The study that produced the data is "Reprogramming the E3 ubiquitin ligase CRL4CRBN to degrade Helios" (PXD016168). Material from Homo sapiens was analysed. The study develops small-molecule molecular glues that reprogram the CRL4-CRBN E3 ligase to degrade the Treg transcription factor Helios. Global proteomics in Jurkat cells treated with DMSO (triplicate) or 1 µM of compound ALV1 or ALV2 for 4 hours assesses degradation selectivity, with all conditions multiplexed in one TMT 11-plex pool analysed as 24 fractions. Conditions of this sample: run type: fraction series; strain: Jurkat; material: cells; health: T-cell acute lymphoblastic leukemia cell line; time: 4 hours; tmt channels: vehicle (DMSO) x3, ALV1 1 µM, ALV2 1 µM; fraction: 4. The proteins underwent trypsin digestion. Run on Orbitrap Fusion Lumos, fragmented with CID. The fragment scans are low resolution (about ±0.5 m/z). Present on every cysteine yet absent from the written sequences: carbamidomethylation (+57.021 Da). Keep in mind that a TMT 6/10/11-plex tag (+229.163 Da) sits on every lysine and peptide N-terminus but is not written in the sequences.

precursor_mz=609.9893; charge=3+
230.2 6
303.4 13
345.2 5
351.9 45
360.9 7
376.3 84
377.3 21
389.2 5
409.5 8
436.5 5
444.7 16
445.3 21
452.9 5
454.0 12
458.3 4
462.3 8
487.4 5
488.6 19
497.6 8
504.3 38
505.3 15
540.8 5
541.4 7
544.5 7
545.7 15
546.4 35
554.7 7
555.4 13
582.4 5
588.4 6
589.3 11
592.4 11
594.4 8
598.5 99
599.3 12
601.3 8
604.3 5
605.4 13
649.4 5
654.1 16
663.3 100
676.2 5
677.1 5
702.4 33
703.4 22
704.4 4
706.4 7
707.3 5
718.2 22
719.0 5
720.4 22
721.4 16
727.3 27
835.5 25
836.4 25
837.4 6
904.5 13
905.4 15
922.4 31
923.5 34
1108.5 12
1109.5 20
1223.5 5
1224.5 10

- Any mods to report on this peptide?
  No, none to report.

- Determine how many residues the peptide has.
  The peptide is 11 residues long.

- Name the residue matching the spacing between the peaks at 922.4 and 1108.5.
  The difference is 186.1, which corresponds to tryptophan (W), residue mass 186.1.

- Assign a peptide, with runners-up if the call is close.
  DLFTESWDTQK
Est. probability: 99%

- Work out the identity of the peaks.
  - y3++ or b3++, 303.4
- b1, 345.2
- y4++, 360.9
- y1, 376.3
- y1 M+1, 377.3
- b6-H2O++, 452.9
- y5++, 454.0
- b2, 458.3
- y6++, 497.6
- y2, 504.3
- y2 M+1, 505.3
- b7-H2O++, 545.7
- b7++, 554.7
- y3-NH3, 588.4
- y3, 605.4
- b9-H2O++, 654.1
- b9++, 663.3
- y4-H2O, 702.4
- b4, 706.4
- y4, 720.4
- b10++, 727.3
- b5, 835.5
- b6-H2O, 904.5
- b6, 922.4
- b7, 1108.5

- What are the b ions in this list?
  b1, b2, b4, b5, b6, b7, b9 and b10.

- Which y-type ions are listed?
  y1, y2, y3, y4, y5 and y6.

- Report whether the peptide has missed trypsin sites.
  Zero.